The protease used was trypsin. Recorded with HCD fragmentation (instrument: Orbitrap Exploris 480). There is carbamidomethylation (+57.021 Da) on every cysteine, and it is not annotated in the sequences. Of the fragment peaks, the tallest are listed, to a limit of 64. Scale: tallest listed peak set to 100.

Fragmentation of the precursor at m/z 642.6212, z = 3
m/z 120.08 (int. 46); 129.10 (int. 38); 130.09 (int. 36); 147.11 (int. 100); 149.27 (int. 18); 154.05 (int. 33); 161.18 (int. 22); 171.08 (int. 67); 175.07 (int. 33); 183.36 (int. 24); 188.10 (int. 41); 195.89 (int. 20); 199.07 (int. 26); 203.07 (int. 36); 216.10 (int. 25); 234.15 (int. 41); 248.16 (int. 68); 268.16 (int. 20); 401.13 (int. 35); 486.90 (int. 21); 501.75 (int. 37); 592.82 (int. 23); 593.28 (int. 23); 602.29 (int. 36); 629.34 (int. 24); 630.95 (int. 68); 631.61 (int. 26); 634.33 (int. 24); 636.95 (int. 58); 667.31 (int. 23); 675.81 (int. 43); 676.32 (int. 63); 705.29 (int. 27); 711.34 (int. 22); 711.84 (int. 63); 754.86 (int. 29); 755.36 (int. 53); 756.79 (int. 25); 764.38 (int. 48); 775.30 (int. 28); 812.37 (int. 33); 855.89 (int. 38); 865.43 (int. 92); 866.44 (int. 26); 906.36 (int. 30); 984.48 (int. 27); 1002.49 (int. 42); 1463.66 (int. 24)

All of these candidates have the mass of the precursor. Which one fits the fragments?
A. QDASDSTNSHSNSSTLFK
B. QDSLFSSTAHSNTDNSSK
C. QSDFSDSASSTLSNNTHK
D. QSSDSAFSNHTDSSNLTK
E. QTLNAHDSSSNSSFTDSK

D, peptide QSSDSAFSNHTDSSNLTK.

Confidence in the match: high
Ions assigned:
  147.11 y1
  248.16 y2
  764.38 y7
  865.43 y8
  1002.49 y9
  501.75 y9^2+
  602.29 y11^2+
  711.34 y13^2+
  754.86 y14^2+
  812.37 y15^2+
  855.89 y16^2+
  216.10 b2
  129.10 y1-H2O
  130.09 y1-NH3
  984.48 y9-H2O
  593.28 y11-H2O^2+
  667.31 y12-NH3^2+
  199.07 b2-NH3
  401.13 b4-NH3
  705.29 b7-H2O
  906.36 b9-H2O
  188.10 a2
  636.95 p-NH3^3+
  175.07 int. SS
  203.07 int. SD
  120.08 imm. F
  755.36 y14^2+ M+1